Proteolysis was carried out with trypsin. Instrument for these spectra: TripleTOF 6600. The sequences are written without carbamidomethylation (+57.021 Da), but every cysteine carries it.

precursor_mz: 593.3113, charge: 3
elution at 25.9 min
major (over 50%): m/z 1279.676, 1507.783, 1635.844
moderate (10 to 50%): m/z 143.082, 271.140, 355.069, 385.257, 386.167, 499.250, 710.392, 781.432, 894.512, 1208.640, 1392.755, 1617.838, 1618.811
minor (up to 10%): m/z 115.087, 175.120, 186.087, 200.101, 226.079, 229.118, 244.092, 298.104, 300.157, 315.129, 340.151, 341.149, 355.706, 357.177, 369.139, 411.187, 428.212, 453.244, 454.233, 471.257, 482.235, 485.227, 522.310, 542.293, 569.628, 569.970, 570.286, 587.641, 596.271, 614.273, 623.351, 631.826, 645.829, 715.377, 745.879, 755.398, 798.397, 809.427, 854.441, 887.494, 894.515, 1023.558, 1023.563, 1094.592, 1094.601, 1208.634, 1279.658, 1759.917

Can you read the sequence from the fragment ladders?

The precursor at m/z 593.3113, charge 3+, has a neutral mass of 1776.912 Da.

y-ion series, C-terminus onward, starting at 19.018 (water plus a proton):
y1 175.120: +156.102 = R
y3 385.257: +210.137 = tentatively L/I + P, order unknown
y4 522.310: +137.053 = H
y6 710.392: +188.082 = tentatively S + T, order unknown
y7 781.432: +71.040 = A
y8 894.515: +113.083 = L/I
y9 1023.558: +129.043 = E
y10 1094.592: +71.034 = A
y11 1208.640: +114.048 = N
y12 1279.676: +71.036 = A
y13 1392.755: +113.079 = L/I
y14 1507.783: +115.028 = D
y15 1635.844: +128.061 = Q
Going from the last y ion to the whole peptide (MH+): 142.08 = possibly A + A

b-ion ladder, read starting at the N-terminus, from a single proton (1.007):
b2 143.082: +142.075 = possibly A + A
b3 271.140: +128.058 = Q
b4 386.167: +115.027 = D
b5 499.250: +113.083 = L/I
b6 570.286: +71.036 = A

Partial sequence: <gap 142.075>QDLANAELA<gap 188.082>H<gap 210.137>R. Read L as L or I.

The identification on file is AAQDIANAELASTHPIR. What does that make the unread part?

The gap of 142.075 is AA, calculated 142.074.
The gap of 188.082 is ST, calculated 188.080.
The gap of 210.137 is PI, calculated 210.137.
The whole peptide comes to 1776.912 Da, against 1776.912 measured.

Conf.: 99%
Labelled peaks: {"a2": 115.09, "b2": 143.08, "y1": 175.12, "internal AN": 186.09, "internal AQ": 200.10, "internal DI": 229.12, "internal QD": 244.09, "b3": 271.14, "internal DIA": 300.16, "internal AQD": 315.13, "y6(2+)": 355.71, "internal QDI": 357.18, "b4-17": 369.14, "y3": 385.26, "b4": 386.17, "internal AQDI": 428.21, "a5": 471.26, "b5": 499.25, "y4": 522.31, "a6": 542.29, "y16(3+)": 569.63, "b6": 570.29, "prec-17(3+)": 587.64, "y12-17(2+)": 631.83, "y6": 710.39, "y7": 781.43, "y15-18(2+)": 809.43, "y8": 894.52, "y9": 1023.56, "y10": 1094.59, "y11": 1208.64, "y12": 1279.68, "y13": 1392.76, "y14": 1507.78, "y15-18": 1617.84, "y15-17": 1618.81, "y15": 1635.84}